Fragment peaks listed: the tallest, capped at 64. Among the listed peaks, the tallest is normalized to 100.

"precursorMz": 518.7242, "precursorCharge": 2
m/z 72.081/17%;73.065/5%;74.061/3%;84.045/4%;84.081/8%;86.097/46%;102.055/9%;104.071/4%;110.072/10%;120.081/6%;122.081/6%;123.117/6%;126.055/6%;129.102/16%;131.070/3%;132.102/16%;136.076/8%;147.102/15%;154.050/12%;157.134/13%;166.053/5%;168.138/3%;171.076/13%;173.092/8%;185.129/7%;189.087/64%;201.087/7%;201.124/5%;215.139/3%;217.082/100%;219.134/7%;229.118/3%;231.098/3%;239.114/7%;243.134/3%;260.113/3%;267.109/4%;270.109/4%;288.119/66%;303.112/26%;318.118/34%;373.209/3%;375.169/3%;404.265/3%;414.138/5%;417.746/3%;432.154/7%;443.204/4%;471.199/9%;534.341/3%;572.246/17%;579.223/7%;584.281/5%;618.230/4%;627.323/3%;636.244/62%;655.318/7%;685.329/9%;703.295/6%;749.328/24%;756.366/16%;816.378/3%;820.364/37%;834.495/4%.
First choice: SEALGFEHM(+15.99)
Reliability: firm, 99%
Mods: oxidation on M9
Theoretical neutral mass: 1035.4331 Da
Precursor mass error: +0.7 ppm
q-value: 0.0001
Protein: Probable ATP-dependent RNA helicase DDX56 (DDX56, Q9NY93)
Protein positions: 4-12
Taxon: Homo sapiens
Measured neutral mass: 1035.434 Da
Stretches of unproven order: S1-E2
Assigned peaks:
imm E-H2O	84.045
imm L/I	86.097
imm E	102.055
imm H	110.072
imm F	120.081
int. AL-CO	157.134
y1	166.053
int. EA-CO	173.092
int. AL	185.129
a2	189.087
int. EA	201.087
b2	217.082
y2-CH4SO	239.114
int. EH	267.109
b3-H2O	270.109
b3	288.119
y2	303.112
y6^2	375.169
y3	432.154
int. GFEH	471.199
y5-CH4SO	572.246
y4	579.223
y5-H2O	618.230
y5	636.244
y6-CH4SO	685.329
y6	749.328
y7-CH4SO	756.366
y7	820.364

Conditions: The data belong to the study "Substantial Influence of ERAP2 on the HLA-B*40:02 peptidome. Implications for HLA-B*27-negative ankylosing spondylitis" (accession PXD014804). In terms of species, the sample is from Homo sapiens. Sample details: strain: HMy2.C1R transfected with HLA-B*40:02; material: B lymphoblastoid cells; extract: HLA class I-bound peptides (W6/32 immunoaffinity, acid elution). Note that the peptides were measured with no protease digestion. Setup: Q Exactive, HCD.